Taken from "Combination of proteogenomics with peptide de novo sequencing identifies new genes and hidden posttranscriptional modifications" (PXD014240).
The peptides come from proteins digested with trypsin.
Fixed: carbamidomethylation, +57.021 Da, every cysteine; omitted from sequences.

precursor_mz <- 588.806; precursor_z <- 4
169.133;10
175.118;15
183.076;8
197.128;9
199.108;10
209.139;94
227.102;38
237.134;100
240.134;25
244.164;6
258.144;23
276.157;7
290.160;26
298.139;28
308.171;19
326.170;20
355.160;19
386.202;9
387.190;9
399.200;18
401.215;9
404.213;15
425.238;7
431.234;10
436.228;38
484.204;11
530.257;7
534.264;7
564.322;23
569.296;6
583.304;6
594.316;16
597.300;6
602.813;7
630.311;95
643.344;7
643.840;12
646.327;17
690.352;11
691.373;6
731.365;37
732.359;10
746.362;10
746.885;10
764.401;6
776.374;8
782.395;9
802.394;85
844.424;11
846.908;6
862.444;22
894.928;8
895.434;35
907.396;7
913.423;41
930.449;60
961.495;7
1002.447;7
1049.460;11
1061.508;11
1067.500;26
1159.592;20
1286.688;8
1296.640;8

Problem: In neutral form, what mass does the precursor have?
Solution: The expression (m/z − 1.00728) × 4 evaluates to 2351.195 Da.

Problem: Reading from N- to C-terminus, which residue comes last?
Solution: That is lysine (K).

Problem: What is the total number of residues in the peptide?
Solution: Its length is 21 residues.

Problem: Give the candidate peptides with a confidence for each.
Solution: HVAQKPEAPVEVHQATPEQEK
ID confidence: almost certain, 99%

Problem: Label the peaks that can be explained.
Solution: int(PV-CO) (169.133); int(PV) (197.128); int(TP) (199.108); a2 (209.139); int(PE) (227.102); b2 (237.134); y2-H2O (258.144); y2 (276.157); b3-H2O (290.160); int(PEA) (298.139); b3 (308.171); int(PVE) (326.170); int(PEQ) (355.160); y3-H2O (386.202); y3-NH3 (387.190); y3 (404.213); int(PVEV) (425.238); b8++ (431.234); b4 (436.228); int(PEQE) (484.204); y9++ (534.264); b5 (564.322); y5 (630.311); b12++ (643.344); int(PVEVHQ) (690.352); y6 (731.365); y13++ (746.362); y7 (802.394); b8-NH3 (844.424); y16++ (894.928); y8-NH3 (913.423); y8 (930.449); y9 (1067.500)

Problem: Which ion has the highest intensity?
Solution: m/z 237.134 represents b2, namely the first 2 residues (HV), charge 1+.

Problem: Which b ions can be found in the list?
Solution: b2, b3, b4, b5, b8 and b12.

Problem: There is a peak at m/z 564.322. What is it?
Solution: m/z 564.322 corresponds to b5, i.e. the first 5 residues (HVAQK), charge 1+.